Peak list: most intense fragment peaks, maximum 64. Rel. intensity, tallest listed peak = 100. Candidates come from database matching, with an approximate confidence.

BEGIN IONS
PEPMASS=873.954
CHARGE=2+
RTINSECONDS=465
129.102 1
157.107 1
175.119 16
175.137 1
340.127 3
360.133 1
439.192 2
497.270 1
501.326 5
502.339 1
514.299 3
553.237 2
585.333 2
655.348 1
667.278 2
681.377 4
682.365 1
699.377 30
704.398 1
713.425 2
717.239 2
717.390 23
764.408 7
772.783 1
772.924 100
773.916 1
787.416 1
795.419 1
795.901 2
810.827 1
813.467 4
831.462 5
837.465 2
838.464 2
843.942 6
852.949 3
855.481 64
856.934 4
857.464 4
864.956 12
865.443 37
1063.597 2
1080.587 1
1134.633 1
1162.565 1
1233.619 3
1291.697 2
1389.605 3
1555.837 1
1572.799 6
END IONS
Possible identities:
  SDHVNNPNRKAPLER (confident)
Modifications: none | Matched intensity: 53% | Bonds covered: 9 of 14 | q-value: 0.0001
Peak identities: [(772.924, "y13++"), (865.443, "prec-NH3++"), (175.119, "y1"), (864.956, "prec-H2O++"), (764.408, "y13-NH3++"), (1572.799, "b14"), (514.299, "y4"), (1233.619, "b11"), (340.127, "b3"), (667.278, "b6"), (713.425, "y6"), (439.192, "b4"), (1063.597, "y9-NH3"), (1291.697, "y11-NH3"), (585.333, "y5"), (553.237, "b5"), (1162.565, "b10"), (497.270, "y4-NH3"), (704.398, "y12++"), (157.107, "y1-H2O")]

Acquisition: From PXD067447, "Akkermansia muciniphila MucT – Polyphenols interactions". Taxonomy: Akkermansia muciniphila ATCC BAA-835. Recorded for this sample: strain: MucT (ATCC BAA-835); material: cells; medium: basal medium; treatment: vehicle control; time: 12 h. Protease used: trypsin. Data were collected with HCD fragmentation on Orbitrap Exploris 480.